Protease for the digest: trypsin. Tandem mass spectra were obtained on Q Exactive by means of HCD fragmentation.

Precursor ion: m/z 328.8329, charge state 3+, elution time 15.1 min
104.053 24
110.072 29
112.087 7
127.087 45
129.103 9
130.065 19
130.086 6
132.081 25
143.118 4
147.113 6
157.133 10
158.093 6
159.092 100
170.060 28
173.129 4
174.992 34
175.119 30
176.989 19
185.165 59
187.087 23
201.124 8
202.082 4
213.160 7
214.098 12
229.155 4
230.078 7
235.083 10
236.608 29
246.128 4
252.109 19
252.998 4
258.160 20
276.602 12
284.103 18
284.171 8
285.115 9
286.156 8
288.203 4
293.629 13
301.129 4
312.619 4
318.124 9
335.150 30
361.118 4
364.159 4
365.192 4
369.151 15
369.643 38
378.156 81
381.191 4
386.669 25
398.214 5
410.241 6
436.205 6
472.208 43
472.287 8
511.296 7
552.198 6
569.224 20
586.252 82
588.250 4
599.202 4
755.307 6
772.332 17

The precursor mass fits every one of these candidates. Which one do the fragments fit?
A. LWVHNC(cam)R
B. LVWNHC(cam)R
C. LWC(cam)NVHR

B

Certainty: firm
Assigned peaks:
110.072 → imm H
112.087 → imm R-NH3
158.093 → y1-NH3+
159.092 → imm W
175.119 → y1+
185.165 → a2+
213.160 → b2+
236.608 → y3++
252.109 → internal NH
258.160 → internal VW-CO
285.115 → y4-NH3++
286.156 → internal VW
293.629 → y4++
301.129 → internal WN
318.124 → y2-NH3+
335.150 → y2+
378.156 → y5-NH3++
386.669 → y5++
436.205 → y6++
472.208 → y3+
569.224 → y4-NH3+
586.252 → y4+
755.307 → y5-NH3+
772.332 → y5+